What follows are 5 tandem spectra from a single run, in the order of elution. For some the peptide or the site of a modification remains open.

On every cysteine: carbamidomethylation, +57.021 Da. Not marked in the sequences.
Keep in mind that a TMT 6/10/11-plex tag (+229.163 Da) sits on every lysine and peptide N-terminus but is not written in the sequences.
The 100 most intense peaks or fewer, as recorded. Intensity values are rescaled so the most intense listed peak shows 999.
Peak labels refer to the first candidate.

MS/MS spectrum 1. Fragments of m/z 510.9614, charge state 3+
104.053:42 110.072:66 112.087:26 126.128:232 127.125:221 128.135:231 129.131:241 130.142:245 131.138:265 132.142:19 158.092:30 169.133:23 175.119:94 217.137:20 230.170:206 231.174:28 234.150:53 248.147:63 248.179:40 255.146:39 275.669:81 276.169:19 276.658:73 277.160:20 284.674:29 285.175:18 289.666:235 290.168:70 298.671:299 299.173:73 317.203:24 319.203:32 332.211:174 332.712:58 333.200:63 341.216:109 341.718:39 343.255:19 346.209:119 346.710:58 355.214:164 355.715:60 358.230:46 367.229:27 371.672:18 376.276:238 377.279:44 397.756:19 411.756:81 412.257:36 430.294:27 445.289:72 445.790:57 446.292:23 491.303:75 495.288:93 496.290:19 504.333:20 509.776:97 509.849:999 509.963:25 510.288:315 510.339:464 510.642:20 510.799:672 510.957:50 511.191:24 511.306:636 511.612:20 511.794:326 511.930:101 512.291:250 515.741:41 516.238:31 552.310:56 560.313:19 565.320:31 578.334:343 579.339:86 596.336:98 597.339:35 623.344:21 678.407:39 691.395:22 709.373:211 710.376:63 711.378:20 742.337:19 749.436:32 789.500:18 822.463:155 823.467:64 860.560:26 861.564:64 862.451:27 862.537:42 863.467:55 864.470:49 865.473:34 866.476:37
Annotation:
104.053 → imm(M)
110.072 → imm(H)
126.128 → reporter
127.125 → reporter
128.135 → reporter
129.131 → reporter
130.142 → reporter
131.138 → reporter
132.142 → reporter iso1
230.170 → intact tag
231.174 → intact tag iso1
248.147 → b2²⁺
298.671 → b3²⁺
299.173 → b3²⁺ iso1
346.209 → b4-H2O²⁺
346.710 → b4-H2O²⁺ iso1
355.214 → b4²⁺
355.715 → b4²⁺ iso1
358.230 → b1
376.276 → y1
377.279 → y1 iso1
411.756 → b5²⁺
412.257 → b5²⁺ iso1
491.303 → y2
495.288 → b2
496.290 → b2 iso1
578.334 → y3
579.339 → y3 iso1
596.336 → b3
597.339 → b3 iso1
709.373 → y4
710.376 → y4 iso1
711.378 → y4 iso2
822.463 → y5
823.467 → y5 iso1
Assignment: QHTILMSDK
Probability: 0.99
Could also be: -
Calculated mass: 1529.8641 Da
Share of listed intensity explained: 41%
Organism: Mus musculus

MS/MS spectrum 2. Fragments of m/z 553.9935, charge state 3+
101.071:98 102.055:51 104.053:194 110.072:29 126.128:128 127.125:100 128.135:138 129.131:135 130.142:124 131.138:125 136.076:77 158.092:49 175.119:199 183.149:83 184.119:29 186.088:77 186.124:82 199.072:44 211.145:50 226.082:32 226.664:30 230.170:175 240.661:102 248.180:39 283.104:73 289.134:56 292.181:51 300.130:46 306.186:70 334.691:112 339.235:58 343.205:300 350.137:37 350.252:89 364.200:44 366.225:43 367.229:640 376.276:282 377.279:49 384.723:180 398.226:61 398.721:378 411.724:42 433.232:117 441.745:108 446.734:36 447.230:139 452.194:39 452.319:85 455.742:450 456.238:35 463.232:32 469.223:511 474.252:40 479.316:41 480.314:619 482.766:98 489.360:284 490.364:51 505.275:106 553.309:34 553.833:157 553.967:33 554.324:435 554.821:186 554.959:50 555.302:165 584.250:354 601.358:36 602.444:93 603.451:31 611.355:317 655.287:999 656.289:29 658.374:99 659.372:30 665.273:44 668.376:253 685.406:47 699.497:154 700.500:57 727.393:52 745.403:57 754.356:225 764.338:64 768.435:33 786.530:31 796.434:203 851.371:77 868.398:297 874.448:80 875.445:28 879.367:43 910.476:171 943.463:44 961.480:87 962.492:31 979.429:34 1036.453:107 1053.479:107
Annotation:
102.055 → imm(E)
126.128 → reporter
127.125 → reporter
128.135 → reporter
129.131 → reporter
130.142 → reporter
131.138 → reporter
230.170 → intact tag
350.252 → y4²⁺
376.276 → y1
377.279 → y1 iso1
489.360 → y2
490.364 → y2 iso1
602.444 → y3
603.451 → y3 iso1
658.374 → b6
659.372 → b6 iso1
699.497 → y4
700.500 → y4 iso1
727.393 → b7-H2O
745.403 → b7
786.530 → y5
874.448 → b8
875.445 → b8 iso1
943.463 → b9-H2O
961.480 → b9
962.492 → b9 iso1
Assignment: VAGGSGSESPLLK
Probability: 0.90
Could also be: -
Calculated mass: 1658.9609 Da
Share of listed intensity explained: 20%
Organism: Mus musculus

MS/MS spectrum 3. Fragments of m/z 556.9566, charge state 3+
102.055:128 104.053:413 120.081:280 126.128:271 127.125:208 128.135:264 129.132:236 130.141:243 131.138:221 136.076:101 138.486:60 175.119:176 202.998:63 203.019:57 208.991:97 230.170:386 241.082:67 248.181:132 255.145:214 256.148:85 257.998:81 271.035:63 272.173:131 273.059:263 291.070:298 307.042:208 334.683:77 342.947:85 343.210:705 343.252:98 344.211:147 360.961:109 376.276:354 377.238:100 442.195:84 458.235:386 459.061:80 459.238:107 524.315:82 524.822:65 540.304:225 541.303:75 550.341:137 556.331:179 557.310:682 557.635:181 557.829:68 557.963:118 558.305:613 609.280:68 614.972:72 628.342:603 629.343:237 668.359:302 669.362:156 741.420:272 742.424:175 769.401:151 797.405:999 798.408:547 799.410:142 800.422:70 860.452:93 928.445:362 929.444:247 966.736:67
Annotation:
102.055 → imm(E)
104.053 → imm(M)
120.081 → imm(F)
126.128 → reporter
127.125 → reporter
128.135 → reporter
129.132 → reporter
130.141 → reporter
131.138 → reporter
136.076 → imm(Y)
175.119 → y1
230.170 → intact tag
255.145 → y2-NH3
256.148 → y2-NH3 iso1
272.173 → y2
343.210 → y3
344.211 → y3 iso1
377.238 → b1
458.235 → y4
459.238 → y4 iso1
540.304 → b2
541.303 → b2 iso1
628.342 → y6
629.343 → y6 iso1
668.359 → b3
669.362 → b3 iso1
741.420 → y7
742.424 → y7 iso1
797.405 → b4
798.408 → b4 iso1
799.410 → b4 iso2
928.445 → b5
929.444 → b5 iso1
Assignment: FYQEMLAVDAPR
Probability: 0.99
Could also be: -
Calculated mass: 1667.8544 Da
Share of listed intensity explained: 65%
Organism: Mus musculus

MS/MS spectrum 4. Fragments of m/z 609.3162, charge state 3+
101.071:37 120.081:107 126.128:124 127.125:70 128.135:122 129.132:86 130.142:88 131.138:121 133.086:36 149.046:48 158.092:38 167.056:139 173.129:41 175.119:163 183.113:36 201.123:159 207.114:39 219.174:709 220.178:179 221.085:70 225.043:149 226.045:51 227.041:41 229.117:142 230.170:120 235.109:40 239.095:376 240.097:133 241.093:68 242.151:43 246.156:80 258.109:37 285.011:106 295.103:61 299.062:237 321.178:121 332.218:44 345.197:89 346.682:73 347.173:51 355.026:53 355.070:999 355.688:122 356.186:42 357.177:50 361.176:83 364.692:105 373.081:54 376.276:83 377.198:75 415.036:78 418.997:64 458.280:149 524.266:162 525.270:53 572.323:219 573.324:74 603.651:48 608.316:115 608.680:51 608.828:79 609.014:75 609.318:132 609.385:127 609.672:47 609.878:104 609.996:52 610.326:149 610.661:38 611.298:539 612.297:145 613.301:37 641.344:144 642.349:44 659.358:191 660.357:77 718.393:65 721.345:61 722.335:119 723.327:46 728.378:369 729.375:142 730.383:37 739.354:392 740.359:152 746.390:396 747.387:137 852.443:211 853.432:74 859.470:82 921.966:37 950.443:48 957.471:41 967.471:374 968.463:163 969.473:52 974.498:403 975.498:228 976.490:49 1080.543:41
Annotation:
101.071 → imm(Q)
120.081 → imm(F)
126.128 → reporter
127.125 → reporter
128.135 → reporter
129.132 → reporter
130.142 → reporter
131.138 → reporter
158.092 → y1-NH3
173.129 → SI-CO internal
175.119 → y1
183.113 → SI-H2O internal
201.123 → SI internal
207.114 → SF-CO internal
229.117 → ID internal
230.170 → intact tag
235.109 → SF internal
242.151 → LQ internal
246.156 → y2
345.197 → b1
357.177 → DLQ internal
361.176 → y6-H2O²⁺
377.198 → y3
458.280 → b2
524.266 → y4
525.270 → y4 iso1
572.323 → b3
573.324 → b3 iso1
609.318 → prec³⁺
611.298 → y5
612.297 → y5 iso1
613.301 → y5 iso2
641.344 → b4-H2O
642.349 → b4-H2O iso1
659.358 → b4
660.357 → b4 iso1
718.393 → a5
721.345 → y6-H2O
722.335 → y6-NH3
728.378 → b5-H2O
739.354 → y6
740.359 → y6 iso1
746.390 → b5
747.387 → b5 iso1
852.443 → y7
859.470 → b6
950.443 → y8-NH3
957.471 → b7-NH3
967.471 → y8
974.498 → b7
975.498 → b7 iso1
1080.543 → y9
Assignment: DLNSSIDLQSFMAR
Probability: 0.99
Could also be: -
Calculated mass: 1824.9243 Da
Share of listed intensity explained: 55%
Organism: Mus musculus

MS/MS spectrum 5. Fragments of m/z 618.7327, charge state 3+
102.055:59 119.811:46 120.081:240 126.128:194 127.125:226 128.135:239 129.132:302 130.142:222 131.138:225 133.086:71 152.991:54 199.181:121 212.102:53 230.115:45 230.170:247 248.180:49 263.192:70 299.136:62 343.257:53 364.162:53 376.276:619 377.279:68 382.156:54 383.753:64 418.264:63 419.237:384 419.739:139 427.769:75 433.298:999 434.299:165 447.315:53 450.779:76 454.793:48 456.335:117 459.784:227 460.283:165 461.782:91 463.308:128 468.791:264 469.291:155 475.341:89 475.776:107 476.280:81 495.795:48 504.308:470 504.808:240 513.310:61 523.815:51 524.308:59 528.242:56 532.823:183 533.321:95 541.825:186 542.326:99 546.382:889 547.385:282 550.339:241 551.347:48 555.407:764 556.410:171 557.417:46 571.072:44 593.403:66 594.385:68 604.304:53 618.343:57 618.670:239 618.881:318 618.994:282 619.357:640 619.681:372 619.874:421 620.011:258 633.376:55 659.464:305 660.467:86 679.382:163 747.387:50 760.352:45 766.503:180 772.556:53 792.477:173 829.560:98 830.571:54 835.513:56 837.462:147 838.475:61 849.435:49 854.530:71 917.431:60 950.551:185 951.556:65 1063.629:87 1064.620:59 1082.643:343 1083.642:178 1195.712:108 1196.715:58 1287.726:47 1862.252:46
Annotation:
126.128 → reporter
127.125 → reporter
128.135 → reporter
129.132 → reporter
130.142 → reporter
131.138 → reporter
212.102 → PN internal
230.115 → TAG internal
230.170 → intact tag
299.136 → PNS internal
343.257 → b1
376.276 → y1
377.279 → y1 iso1
433.298 → y2
434.299 → y2 iso1
456.335 → b2
528.242 → PNSTAG internal
546.382 → y3
547.385 → y3 iso1
555.407 → b3
556.410 → b3 iso1
557.417 → b3 iso2
659.464 → y4
660.467 → y4 iso1
766.503 → b5
772.556 → y5
829.560 → y6
835.513 → b6-H2O
1082.643 → b9
1083.642 → b9 iso1
1195.712 → b10
1196.715 → b10 iso1
Assignment: LIVPNSTAGLIIGK
Probability: 0.55
Could also be: IIVPNSTAGLIIGK, 0.45

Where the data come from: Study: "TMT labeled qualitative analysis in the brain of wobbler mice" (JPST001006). Species: Mus musculus. The study compares brain proteomes of wobbler mice, a model of amyotrophic lateral sclerosis (ALS), with wild-type littermates. Samples were TMT-labelled, pooled and fractionated at high pH; each run is one fraction of the pooled mixture. Conditions of this sample: material: brain; tmt mix: wobbler and wild type; fraction: 12. The peptides result from digestion with trypsin. The instrument was Q Exactive.